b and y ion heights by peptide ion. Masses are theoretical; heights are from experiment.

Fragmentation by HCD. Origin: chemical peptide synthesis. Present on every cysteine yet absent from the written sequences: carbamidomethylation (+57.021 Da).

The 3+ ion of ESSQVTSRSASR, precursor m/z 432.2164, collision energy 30
175.119	46	y1
217.082	34	b2
332.180	157	y6 2+
382.704	999	y7 2+
432.238	984	y8 2+
496.268	281	y9 2+
539.784	396	y10 2+
583.300	266	y11 2+

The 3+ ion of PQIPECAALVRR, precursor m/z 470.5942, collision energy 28
175.119	36	y1
226.119	381	b2
331.220	4	y2
339.203	135	b3
423.242	38	y7 2+
430.288	6	y3
487.764	18	y8 2+
536.290	999	y9 2+
565.298	7	b5
592.832	587	y10 2+
618.332	6	b11 2+
656.861	279	y11 2+
796.366	4	b7
1071.573	4	y9

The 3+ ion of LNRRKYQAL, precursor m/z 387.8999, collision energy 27
132.102	503	y1
203.139	141	y2
270.672	19	b4 2+
334.719	56	b5 2+
416.251	109	b6 2+
480.280	962	b7 2+
515.799	999	b8 2+
524.804	349	y8 2+
540.336	22	b4
831.495	13	b6

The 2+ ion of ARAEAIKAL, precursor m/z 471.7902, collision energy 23
132.102	98	y1
203.139	290	y2
331.234	173	y3
370.724	96	b7 2+
406.243	999	b8 2+
428.225	51	b4
499.262	76	b5
612.346	909	b6
740.441	557	b7